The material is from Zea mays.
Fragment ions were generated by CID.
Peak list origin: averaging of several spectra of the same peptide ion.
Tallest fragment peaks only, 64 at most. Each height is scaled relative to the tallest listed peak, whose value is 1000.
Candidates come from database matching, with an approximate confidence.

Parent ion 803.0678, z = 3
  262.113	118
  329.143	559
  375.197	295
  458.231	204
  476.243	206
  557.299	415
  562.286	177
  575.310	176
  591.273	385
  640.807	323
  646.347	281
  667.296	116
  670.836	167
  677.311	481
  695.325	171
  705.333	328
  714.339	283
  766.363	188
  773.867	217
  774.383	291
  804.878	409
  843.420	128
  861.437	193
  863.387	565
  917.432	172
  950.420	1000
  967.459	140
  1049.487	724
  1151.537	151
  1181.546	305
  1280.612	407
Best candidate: NFITVAGASPEATVVSWDNTATR, 0.99
Modified residues: none
Matched intensity: 54%
Cleavages seen: 11 of 22
Residues whose order the peaks leave open: N1-F2, G7-S9, P10-V14, N19-R23
Fragment ions:
562.286 → y5
677.311 → y6 +D
863.387 → y7 +W
950.420 → y8 +S
1049.487 → y9 +V
773.867 → y14 2+
262.113 → b2 +NF
375.197 → b3 +I
476.243 → b4 +T
575.310 → b5 +V
646.347 → b6 +A
861.437 → b9 +GAS
458.231 → b4-H2O
557.299 → b5-H2O
843.420 → b9-H2O